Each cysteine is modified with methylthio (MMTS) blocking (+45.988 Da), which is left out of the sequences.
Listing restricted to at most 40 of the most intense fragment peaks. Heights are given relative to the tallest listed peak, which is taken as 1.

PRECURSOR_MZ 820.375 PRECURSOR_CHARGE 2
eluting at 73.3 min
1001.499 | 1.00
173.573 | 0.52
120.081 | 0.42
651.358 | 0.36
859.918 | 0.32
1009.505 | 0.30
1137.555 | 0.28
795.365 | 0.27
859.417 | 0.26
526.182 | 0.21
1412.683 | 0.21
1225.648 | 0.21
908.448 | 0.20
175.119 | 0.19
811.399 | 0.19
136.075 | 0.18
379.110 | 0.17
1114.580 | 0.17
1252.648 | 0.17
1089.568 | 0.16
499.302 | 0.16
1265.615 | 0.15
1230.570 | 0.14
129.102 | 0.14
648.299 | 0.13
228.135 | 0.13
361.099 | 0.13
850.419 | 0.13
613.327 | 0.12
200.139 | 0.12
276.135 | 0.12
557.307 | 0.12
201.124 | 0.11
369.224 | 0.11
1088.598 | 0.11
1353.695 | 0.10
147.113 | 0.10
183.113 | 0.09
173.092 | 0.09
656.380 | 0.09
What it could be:
#1 CTQFIPMDVIDSPK (confidence 65%)
Measured neutral mass: 1638.735 Da
Annotated peaks: Imm-F (120.081), y1-18 (129.102), y1 (147.113), b3-18 (361.099), b3 (379.110), b4 (526.182), y9 (1001.499), y10 (1114.580)

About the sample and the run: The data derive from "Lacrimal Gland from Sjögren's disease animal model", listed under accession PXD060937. The sample was taken from Mus musculus. The study compares the lacrimal gland proteome of a mouse model of Sjögren's disease and aqueous-deficient dry eye with wild-type control mice. Lacrimal glands from 38-week-old male NOD-derived NOR/LtJ mice and age- and sex-matched BALB/c controls were analysed by label-free quantitative proteomics. Conditions of this sample: material: lacrimal gland; strain: BALB/c; health: healthy control; time: 38 weeks of age; extract: urea lysate, S-Trap tryptic digest. Proteins were subjected to digestion with trypsin. For these measurements the instrument was Orbitrap Fusion ETD and fragmentation was done by HCD.